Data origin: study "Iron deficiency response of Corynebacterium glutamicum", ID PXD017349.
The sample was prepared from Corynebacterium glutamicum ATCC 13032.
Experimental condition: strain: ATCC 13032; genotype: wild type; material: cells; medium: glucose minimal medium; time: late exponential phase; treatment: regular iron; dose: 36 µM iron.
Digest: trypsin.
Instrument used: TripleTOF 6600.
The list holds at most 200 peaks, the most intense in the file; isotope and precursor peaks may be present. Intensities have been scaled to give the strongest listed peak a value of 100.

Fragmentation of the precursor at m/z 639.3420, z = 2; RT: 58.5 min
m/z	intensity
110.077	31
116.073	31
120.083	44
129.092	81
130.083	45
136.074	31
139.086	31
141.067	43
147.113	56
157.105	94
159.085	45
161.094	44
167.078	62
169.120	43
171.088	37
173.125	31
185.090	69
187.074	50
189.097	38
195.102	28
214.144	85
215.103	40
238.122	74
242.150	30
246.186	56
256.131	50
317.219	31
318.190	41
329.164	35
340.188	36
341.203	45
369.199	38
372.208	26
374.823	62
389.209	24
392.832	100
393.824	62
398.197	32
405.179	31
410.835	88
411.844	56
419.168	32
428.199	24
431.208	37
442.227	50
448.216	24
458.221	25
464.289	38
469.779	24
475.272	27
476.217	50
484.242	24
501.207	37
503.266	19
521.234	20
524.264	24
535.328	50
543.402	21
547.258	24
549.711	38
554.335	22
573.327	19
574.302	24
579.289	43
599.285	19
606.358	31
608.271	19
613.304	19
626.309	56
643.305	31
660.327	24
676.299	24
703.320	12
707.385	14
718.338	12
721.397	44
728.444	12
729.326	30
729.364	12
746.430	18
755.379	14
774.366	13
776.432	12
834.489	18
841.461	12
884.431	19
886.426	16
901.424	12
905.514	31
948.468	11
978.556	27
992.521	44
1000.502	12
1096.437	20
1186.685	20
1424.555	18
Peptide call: TSPSAIDAAFAVK (confidence 90%)
Modifications: none
Monoisotopic mass: 1276.6663 Da
Mass error: +2.4 ppm
Intensity explained: 14%
Cleavages seen: 10 of 12
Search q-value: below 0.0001
From protein: Alpha/beta hydrolase (Cgl0587, Q8NST0)
Protein positions: 150-162
Order not shown by the fragments: T1-P3
Peak assignments: y1 = 147.113 | y2 = 246.186 | y3 = 317.219 | y4 = 464.289 | y5 = 535.328 | y6 = 606.358 | y7 = 721.397 | y8 = 834.489 | y9 = 905.514 | y10 = 992.521 | a2 = 161.094 | imm(F) = 120.083